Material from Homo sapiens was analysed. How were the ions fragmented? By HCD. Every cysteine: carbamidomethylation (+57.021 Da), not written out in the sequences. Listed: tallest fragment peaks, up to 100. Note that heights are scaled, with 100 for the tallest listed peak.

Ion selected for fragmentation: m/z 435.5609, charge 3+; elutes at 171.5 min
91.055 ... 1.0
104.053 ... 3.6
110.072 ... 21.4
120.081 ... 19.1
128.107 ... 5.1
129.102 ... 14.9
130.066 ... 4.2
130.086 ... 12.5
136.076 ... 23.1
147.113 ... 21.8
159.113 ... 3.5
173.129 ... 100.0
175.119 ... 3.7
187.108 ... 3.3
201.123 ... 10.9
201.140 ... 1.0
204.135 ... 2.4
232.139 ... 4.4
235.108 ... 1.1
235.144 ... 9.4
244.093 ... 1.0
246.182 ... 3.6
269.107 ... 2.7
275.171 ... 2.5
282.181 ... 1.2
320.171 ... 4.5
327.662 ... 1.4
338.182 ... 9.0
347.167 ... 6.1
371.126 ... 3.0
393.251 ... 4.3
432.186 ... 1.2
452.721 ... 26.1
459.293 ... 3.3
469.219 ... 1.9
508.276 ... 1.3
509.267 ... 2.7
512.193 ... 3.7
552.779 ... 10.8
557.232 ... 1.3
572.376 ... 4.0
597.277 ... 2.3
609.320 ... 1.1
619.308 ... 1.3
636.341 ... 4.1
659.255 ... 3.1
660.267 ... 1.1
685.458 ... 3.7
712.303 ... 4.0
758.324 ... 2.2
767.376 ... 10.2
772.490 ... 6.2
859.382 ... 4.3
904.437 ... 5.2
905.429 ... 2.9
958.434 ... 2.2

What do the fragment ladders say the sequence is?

Neutral precursor mass: 1303.661 Da, from m/z 435.5609 at charge 3+.

We read the y series from the C-terminus, starting from water plus a proton (19.018):
y1 147.113: +128.095 = K
y2 246.182: +99.069 = V
y3 393.251: +147.069 = F
y4 508.276: +115.025 = D
y5 636.341: +128.065 = Q
y6 767.376: +131.035 = M
y7 904.437: +137.061 = H
From the last y ion up to MH+: 400.23 = unidentified residues

Putting the steps together: [400.23 Da]HMQDFVK. This is not a full sequence.

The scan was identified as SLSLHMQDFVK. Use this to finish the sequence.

400.23 Da is SLSL, whose residues add up to 400.232.
Whole peptide: calculated 1303.659 Da, measured 1303.661.

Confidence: confident
Labelled peaks: imm(M) at 104.05; imm(H) at 110.07; imm(F) at 120.08; y1-H2O at 129.10; y1-NH3 at 130.09; y1 at 147.11; a2 at 173.13; b2 at 201.12; int(QD) at 244.09; y2 at 246.18; int(HM) at 269.11; int(SLH-H2O) at 320.17; int(SLH) at 338.18; y3 at 393.25; y7^2 at 452.72; y4 at 508.28; y8^2 at 509.27; int(HMQD) at 512.19; y9^2 at 552.78; y10^2 at 609.32; y5-NH3 at 619.31; y5 at 636.34; y6 at 767.38; y7 at 904.44